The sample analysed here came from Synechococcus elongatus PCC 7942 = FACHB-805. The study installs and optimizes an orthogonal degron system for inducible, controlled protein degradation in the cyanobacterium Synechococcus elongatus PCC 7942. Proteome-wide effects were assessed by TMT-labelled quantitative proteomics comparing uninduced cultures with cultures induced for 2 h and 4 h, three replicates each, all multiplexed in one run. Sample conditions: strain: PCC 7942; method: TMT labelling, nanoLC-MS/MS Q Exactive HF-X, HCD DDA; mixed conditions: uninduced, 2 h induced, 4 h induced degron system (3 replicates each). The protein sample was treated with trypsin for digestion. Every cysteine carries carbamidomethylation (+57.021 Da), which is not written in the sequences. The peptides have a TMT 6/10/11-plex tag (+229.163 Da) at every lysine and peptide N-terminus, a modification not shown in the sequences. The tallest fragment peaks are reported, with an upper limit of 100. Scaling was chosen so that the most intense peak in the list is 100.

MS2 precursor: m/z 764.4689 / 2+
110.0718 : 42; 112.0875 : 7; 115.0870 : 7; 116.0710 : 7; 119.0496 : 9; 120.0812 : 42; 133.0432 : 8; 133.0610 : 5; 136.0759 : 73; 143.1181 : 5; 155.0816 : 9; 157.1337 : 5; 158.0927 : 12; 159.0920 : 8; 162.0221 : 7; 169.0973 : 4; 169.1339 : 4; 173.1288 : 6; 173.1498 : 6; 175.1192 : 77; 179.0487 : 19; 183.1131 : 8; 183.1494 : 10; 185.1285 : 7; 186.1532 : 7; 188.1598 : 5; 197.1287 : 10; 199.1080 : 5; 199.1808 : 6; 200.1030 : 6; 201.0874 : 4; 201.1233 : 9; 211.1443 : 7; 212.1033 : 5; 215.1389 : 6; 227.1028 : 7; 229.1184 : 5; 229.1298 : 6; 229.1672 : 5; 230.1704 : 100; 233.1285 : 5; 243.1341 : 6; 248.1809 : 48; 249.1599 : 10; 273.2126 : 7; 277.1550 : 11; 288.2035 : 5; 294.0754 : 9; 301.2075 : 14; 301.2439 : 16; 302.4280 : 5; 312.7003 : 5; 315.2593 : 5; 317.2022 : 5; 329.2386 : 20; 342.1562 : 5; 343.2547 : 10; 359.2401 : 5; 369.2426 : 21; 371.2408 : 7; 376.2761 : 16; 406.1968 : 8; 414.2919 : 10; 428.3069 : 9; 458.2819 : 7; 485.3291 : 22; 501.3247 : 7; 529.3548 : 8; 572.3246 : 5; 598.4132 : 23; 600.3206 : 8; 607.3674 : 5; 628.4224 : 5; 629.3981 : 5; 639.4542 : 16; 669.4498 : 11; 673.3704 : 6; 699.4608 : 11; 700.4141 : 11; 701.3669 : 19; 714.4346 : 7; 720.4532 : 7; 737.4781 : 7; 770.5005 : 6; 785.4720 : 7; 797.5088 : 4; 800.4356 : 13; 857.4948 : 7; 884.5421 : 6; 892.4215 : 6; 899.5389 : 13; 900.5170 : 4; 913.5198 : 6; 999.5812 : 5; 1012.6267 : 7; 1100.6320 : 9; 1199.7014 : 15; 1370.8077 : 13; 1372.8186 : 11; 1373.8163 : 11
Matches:
1. VVTVAAELLLDR | 0.99
Elemental formula: C66[13C]4H123N16[15N]O20
Precursor mass error: -0.2 ppm
Explained intensity: 28%
Bonds covered: 9 of 11
Residues the ladder does not order: L9-D11
Marked peaks:
y1 +R 175.1192
y5 629.3981
y8 +AAE 900.5170
y9 +V 999.5812
y10 +T 1100.6320
y11 +V 1199.7014
b1 +V 329.2386
b2 +V 428.3069
b3 +T 529.3548
b4 +V 628.4224
b5 +A 699.4608
b6 +A 770.5005
b7 +E 899.5389
b8 +L 1012.6267
y1-NH3 158.0927
a1 301.2439
Imm-R-NH3 112.0875
whole tag 230.1704